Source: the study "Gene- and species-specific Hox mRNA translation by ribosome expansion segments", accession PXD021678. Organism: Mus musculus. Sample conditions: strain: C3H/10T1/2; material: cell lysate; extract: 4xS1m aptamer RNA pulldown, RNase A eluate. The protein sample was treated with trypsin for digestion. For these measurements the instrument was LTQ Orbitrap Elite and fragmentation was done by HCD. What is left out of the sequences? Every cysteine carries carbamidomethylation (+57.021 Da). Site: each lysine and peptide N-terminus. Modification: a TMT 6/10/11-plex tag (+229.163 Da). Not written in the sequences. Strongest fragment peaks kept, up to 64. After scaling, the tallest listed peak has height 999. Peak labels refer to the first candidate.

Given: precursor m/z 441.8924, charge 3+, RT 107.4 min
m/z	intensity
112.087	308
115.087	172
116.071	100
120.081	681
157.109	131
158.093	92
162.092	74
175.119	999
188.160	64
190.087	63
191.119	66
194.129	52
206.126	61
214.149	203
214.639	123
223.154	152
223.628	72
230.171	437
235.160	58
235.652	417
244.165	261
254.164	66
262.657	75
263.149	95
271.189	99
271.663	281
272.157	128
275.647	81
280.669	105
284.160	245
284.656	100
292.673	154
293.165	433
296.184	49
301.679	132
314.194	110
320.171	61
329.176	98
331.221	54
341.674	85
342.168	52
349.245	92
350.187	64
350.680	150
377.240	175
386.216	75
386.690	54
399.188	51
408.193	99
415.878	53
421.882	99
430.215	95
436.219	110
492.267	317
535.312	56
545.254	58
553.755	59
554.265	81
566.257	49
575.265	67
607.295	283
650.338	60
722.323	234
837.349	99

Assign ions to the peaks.
112.087	imm. R-17
120.081	imm. F
157.109	y1-18
158.093	y1-17
175.119	y1
230.171	cleaved tag
235.652	y3-17(2+)
244.165	y3(2+)
292.673	y4-18(2+)
293.165	y4-17(2+)
301.679	y4(2+)
314.194	y2-17
331.221	y2
349.245	a1
350.187	y5-18(2+)
350.680	y5-17(2+)
377.240	b1
408.193	y6-17(2+)
436.219	prec-17(3+)
492.267	b2
607.295	b3
722.323	b4
837.349	b5

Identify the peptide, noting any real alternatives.
FDDDDRRR
Assignment confidence: secure
Also possible: none close

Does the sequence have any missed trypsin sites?
2: after R6 and R7.

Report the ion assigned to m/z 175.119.
Peak at m/z 175.119, assigned y1: the last residue (R), charge 1+.